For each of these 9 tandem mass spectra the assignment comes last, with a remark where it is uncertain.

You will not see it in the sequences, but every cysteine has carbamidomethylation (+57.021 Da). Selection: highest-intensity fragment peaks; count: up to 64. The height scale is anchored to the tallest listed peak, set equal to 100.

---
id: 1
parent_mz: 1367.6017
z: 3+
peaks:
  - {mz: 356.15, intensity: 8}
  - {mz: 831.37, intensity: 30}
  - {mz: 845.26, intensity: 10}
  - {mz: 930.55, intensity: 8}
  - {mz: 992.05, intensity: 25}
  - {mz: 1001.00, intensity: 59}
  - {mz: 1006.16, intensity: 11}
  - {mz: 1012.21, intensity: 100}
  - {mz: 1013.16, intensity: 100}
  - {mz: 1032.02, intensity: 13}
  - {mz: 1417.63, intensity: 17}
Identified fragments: -
Leading candidate: unknown

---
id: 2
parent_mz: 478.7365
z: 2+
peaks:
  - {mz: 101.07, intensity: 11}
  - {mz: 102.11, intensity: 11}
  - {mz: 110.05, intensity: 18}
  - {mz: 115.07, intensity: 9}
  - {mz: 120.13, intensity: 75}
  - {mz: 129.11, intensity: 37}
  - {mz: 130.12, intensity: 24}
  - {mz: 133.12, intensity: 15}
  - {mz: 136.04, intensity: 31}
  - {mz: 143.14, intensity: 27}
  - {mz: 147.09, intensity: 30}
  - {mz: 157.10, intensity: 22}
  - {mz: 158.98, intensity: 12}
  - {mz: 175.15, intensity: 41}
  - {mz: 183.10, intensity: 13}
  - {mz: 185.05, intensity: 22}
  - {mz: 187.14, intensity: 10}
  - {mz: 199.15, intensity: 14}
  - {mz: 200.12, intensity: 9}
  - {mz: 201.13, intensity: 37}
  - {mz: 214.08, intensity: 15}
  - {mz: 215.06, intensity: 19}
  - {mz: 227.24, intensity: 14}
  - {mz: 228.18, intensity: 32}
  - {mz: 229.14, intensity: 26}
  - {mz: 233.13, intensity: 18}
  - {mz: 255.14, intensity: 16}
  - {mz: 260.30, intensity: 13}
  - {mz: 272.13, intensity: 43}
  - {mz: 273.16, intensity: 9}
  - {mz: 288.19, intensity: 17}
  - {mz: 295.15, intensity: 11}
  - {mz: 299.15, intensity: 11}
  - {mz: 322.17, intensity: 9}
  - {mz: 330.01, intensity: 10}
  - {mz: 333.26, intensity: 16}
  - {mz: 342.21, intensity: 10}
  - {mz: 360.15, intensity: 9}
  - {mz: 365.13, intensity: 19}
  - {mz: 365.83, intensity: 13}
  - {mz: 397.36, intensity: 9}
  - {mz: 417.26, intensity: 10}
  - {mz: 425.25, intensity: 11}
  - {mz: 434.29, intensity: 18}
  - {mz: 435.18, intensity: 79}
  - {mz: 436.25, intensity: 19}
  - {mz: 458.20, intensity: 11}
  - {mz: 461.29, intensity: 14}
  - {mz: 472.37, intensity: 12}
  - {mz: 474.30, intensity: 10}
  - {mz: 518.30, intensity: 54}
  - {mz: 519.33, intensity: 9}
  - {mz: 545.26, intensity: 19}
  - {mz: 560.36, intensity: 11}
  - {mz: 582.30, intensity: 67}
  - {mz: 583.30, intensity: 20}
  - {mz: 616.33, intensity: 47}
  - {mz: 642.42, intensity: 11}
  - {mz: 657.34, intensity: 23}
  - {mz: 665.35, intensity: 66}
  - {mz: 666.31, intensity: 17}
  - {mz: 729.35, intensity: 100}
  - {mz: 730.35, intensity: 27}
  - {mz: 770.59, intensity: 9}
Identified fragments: 175.15 -> y1 | 322.17 -> y2 | 435.18 -> y3 | 616.33 -> y4 | 729.35 -> y5 | 228.18 -> b2 | 157.10 -> y1-H2O | 417.26 -> y3-H2O | 518.30 -> y4-H3PO4 | 436.25 -> y3 iso1 | 519.33 -> y4-H3PO4 iso1 | 730.35 -> y5 iso1
Leading candidate: NLLT(ph)LM(ox)R - confident
Precursor error: +2.3 ppm

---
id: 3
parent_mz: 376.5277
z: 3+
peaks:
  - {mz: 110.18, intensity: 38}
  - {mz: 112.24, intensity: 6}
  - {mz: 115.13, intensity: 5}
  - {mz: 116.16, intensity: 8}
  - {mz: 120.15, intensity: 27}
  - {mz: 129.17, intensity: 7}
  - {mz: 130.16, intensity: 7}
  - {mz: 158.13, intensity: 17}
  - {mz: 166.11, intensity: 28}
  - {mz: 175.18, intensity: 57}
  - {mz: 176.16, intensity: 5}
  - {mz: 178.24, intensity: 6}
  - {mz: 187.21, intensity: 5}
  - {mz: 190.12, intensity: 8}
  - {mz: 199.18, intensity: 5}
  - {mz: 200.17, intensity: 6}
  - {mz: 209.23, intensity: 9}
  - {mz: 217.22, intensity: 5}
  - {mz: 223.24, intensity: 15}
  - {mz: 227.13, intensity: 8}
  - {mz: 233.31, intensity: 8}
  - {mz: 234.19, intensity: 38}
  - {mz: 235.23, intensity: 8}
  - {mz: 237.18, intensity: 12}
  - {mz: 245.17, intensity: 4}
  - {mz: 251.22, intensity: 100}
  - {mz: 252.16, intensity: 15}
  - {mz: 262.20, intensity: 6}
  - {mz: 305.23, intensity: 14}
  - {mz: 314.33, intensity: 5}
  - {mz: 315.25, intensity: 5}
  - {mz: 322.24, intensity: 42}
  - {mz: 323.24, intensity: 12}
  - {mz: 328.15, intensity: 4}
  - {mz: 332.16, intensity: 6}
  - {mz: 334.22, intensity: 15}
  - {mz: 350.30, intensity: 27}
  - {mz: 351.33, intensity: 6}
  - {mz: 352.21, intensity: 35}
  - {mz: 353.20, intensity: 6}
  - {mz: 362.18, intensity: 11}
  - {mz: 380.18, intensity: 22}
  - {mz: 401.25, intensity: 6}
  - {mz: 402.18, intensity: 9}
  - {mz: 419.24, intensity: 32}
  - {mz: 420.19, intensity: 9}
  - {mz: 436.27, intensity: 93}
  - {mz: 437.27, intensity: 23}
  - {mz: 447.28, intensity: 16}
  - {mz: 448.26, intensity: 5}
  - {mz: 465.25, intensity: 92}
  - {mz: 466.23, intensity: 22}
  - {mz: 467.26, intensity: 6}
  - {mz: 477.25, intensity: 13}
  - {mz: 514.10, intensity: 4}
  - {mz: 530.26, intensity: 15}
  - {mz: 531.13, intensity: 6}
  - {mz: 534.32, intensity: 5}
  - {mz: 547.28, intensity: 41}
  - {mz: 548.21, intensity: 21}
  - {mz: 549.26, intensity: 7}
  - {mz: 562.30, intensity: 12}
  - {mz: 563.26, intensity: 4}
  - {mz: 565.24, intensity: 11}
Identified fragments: 175.18 -> y1 | 322.24 -> y2 | 436.27 -> y3 | 565.24 -> y4 | 251.22 -> b2 | 350.30 -> b3 | 465.25 -> b4 | 233.31 -> b4 2+ | 562.30 -> b5 | 158.13 -> y1-NH3 | 305.23 -> y2-NH3 | 419.24 -> y3-NH3 | 447.28 -> b4-H2O | 223.24 -> a2 | 110.18 -> Imm-H | 120.15 -> Imm-F | 351.33 -> b3 iso1 | 420.19 -> y3-NH3 iso1 | 437.27 -> y3 iso1 | 448.26 -> b4-H2O iso1 | 466.23 -> b4 iso1 | 563.26 -> b5 iso1
Leading candidate: LHVDPENFR selected as M+1 - likely / (ac)-HPTRGTNFR - unlikely

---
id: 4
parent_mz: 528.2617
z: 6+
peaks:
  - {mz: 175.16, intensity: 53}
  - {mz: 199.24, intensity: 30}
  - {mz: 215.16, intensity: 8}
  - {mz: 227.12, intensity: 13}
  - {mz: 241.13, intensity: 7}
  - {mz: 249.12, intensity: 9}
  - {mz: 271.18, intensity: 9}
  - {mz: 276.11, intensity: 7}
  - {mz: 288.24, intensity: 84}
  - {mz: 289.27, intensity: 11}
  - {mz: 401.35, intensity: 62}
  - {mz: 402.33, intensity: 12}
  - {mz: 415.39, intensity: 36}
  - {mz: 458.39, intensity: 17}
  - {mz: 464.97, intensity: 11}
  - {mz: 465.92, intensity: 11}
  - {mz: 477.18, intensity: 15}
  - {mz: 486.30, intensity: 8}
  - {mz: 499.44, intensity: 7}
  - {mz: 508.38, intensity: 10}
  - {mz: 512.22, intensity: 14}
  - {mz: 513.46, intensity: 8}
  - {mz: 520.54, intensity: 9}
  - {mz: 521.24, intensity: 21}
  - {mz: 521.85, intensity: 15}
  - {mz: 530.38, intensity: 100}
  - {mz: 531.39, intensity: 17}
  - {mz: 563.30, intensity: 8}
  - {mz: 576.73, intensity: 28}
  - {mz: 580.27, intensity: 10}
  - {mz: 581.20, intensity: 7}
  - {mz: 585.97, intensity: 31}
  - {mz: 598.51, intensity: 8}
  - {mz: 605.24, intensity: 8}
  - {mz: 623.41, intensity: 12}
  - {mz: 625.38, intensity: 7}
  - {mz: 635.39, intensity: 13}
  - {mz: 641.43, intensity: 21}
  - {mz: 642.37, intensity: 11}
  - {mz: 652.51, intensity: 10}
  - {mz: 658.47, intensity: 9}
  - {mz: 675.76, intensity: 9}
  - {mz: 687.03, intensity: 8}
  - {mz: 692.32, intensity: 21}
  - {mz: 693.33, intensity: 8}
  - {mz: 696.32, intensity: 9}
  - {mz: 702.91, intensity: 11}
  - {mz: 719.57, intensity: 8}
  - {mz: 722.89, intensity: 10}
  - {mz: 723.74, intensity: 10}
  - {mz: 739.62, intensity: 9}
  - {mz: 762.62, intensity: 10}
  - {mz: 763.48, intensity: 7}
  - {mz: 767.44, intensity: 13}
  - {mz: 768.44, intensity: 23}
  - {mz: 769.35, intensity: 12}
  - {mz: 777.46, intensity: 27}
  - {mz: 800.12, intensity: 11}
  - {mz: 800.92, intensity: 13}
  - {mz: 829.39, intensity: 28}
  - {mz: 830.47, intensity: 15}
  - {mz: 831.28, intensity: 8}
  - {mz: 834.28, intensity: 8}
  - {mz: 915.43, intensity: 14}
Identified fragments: -
Leading candidate: none found

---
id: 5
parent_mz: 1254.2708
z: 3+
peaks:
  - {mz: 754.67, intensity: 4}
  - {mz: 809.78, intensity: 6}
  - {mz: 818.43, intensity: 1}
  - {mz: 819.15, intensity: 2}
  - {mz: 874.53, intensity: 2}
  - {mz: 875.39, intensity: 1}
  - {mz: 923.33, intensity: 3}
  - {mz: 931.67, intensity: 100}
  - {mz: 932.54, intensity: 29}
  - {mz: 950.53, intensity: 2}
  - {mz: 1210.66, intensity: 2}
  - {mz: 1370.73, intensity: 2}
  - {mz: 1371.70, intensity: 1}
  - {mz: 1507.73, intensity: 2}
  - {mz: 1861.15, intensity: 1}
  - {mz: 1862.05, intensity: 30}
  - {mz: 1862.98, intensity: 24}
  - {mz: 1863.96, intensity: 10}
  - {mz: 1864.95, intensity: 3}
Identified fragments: -
Leading candidate: none found

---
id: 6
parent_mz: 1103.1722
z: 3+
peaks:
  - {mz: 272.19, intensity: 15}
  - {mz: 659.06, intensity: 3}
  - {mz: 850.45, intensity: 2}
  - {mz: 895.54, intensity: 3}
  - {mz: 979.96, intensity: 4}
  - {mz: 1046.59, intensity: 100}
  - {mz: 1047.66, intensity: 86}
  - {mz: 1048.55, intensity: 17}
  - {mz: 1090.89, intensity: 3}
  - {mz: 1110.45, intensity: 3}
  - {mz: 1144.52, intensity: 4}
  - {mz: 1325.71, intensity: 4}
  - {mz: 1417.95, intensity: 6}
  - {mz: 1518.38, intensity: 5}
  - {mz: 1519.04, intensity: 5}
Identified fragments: -
Leading candidate: no confident match

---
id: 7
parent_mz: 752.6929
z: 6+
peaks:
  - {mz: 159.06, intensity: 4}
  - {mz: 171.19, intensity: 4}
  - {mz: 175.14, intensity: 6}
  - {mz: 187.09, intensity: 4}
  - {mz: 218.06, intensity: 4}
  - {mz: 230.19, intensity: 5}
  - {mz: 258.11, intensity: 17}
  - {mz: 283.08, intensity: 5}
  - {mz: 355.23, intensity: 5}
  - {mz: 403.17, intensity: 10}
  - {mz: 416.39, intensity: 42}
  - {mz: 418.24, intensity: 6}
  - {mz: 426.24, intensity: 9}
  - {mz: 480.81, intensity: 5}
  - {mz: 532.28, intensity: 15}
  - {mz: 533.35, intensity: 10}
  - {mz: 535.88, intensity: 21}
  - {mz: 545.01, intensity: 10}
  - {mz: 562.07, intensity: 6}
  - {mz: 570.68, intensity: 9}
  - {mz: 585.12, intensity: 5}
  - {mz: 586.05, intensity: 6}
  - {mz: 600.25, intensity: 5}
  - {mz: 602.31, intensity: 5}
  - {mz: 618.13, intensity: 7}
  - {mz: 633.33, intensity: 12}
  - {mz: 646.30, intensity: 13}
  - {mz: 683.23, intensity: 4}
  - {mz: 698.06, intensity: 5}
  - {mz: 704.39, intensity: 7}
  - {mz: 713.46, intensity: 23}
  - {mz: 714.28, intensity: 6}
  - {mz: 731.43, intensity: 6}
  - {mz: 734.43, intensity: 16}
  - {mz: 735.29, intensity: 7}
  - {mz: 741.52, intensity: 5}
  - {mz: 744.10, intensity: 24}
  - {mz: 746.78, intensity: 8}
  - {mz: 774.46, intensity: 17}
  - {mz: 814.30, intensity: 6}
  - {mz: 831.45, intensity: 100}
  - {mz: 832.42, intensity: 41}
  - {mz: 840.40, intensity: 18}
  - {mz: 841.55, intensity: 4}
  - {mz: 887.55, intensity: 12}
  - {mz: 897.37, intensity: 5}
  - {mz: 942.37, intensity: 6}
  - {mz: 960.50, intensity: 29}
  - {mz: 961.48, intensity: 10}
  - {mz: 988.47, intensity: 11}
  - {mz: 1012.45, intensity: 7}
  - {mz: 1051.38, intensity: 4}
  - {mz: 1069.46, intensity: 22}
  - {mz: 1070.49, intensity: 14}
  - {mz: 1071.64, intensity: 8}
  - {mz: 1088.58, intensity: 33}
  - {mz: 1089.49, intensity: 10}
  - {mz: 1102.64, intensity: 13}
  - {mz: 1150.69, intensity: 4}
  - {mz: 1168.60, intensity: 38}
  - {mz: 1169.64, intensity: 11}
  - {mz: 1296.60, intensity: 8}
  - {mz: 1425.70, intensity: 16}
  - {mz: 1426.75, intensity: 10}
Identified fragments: -
Leading candidate: unidentified

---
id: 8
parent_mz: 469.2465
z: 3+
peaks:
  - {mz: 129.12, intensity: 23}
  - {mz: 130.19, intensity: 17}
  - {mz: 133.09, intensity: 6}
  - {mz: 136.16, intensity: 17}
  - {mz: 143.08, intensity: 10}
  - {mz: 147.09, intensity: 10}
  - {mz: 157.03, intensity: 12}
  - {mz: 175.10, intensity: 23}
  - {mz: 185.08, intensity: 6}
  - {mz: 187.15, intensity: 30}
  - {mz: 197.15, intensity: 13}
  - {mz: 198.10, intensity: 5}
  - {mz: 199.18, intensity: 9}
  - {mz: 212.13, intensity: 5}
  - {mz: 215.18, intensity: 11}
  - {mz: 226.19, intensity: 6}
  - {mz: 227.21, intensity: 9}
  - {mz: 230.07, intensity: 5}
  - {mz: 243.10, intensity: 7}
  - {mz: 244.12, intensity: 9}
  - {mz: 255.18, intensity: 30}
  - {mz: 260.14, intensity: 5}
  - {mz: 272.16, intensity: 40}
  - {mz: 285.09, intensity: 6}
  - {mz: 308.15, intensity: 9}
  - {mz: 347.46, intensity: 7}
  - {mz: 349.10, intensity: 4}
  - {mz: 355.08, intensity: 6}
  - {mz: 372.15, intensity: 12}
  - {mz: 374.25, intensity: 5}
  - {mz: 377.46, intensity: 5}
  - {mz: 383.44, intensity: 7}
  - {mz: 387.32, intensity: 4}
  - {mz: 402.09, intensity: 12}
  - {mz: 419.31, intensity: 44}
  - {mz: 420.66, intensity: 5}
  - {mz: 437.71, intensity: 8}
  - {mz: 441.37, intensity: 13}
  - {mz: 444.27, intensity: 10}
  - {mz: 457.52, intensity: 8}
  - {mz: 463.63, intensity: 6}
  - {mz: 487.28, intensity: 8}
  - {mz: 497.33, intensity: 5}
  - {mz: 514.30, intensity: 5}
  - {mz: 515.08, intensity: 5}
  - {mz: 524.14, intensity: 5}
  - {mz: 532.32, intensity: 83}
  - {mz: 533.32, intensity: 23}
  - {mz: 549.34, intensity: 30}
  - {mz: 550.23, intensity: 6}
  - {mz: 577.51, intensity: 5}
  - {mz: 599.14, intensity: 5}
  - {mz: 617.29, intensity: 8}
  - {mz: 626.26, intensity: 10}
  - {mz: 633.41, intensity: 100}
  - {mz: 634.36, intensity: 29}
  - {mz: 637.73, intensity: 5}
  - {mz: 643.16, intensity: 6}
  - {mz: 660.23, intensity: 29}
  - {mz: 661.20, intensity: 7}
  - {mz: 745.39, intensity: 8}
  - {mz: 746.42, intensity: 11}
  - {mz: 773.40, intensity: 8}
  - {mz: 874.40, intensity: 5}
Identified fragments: -
Leading candidate: no confident match

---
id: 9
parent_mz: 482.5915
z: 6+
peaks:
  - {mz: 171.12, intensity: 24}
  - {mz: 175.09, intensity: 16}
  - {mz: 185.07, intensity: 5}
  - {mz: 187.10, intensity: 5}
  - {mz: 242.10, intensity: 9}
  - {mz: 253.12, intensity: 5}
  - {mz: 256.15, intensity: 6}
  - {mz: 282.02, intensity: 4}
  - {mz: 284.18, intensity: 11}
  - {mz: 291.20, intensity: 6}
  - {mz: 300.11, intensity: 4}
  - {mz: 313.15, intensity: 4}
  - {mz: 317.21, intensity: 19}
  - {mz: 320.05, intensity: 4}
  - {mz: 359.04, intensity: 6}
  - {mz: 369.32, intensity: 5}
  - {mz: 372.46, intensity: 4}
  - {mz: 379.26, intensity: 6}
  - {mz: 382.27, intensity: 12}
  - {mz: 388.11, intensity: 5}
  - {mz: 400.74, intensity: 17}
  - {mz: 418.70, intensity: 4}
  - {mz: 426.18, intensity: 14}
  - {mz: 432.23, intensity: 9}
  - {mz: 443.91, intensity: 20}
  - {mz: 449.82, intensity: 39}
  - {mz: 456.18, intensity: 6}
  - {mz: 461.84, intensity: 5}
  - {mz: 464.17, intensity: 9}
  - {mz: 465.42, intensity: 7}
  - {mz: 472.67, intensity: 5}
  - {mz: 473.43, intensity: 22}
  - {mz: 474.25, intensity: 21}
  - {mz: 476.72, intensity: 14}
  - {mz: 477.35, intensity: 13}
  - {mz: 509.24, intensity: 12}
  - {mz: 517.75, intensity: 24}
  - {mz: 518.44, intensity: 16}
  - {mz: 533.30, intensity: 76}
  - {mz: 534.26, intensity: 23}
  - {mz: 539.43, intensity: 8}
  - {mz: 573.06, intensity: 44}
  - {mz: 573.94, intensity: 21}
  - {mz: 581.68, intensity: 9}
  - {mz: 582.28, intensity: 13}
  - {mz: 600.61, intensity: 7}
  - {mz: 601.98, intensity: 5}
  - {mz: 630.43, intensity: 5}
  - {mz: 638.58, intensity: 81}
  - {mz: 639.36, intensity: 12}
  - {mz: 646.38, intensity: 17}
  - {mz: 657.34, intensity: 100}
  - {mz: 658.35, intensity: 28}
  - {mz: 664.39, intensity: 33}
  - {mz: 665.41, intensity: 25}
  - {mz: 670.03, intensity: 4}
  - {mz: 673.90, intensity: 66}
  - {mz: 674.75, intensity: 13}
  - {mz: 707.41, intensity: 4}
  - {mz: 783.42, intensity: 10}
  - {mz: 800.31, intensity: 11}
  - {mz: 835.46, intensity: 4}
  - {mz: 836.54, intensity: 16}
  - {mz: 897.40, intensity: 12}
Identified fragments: -
Leading candidate: none found

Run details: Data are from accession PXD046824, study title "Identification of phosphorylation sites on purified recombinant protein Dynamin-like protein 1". Material from Homo sapiens was analysed. Acquisition instrument: Orbitrap Fusion. Expect fragment mass errors of up to 0.5 m/z.